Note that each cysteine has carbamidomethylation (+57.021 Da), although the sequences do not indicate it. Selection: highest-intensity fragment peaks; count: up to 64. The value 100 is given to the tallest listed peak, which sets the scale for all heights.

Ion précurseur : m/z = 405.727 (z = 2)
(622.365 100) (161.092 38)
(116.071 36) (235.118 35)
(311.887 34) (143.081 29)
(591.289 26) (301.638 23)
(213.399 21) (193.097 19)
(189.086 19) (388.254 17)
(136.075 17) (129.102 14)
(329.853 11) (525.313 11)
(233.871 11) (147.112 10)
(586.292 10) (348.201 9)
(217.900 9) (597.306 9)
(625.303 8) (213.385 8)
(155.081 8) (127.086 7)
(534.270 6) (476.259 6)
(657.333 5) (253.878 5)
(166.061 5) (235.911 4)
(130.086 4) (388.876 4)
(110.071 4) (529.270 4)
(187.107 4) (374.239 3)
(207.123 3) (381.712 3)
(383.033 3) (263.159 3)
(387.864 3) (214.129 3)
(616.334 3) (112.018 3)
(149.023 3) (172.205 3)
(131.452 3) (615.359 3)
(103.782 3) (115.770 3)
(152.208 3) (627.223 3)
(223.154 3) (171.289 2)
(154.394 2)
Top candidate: STPHLQK (0.85)
Modified residues: none
Chemical formula: C35H59N11O11
Monoisotopic mass: 809.4396 Da
Matched intensity: 37%
Backbone bonds with an ion: 4 of 6
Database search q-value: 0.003
Observed mass: 809.439 Da
Order not shown by the fragments: S1-T2, L5-Q6
Interpreted peaks: 110.071 is Imm-H; 129.102 is y1-H2O; 130.086 is y1-NH3; 147.112 is y1; 161.092 is a2; 189.086 is b2; 263.159 is y4++; 348.201 is internal PHL; 388.254 is y3; 476.259 is internal PHLQ; 525.313 is y4; 622.365 is y5

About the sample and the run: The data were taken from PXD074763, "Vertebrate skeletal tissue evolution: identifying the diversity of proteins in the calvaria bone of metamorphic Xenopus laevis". Derived from Xenopus laevis. Sample details: material: calvaria bone (frontoparietal); time: stage NF60 (metamorphic tadpole). Cleaved with trypsin. Instrument: Q Exactive HF-X. Multiply charged fragments may be listed at their singly charged m/z, since the data were charge-deconvoluted.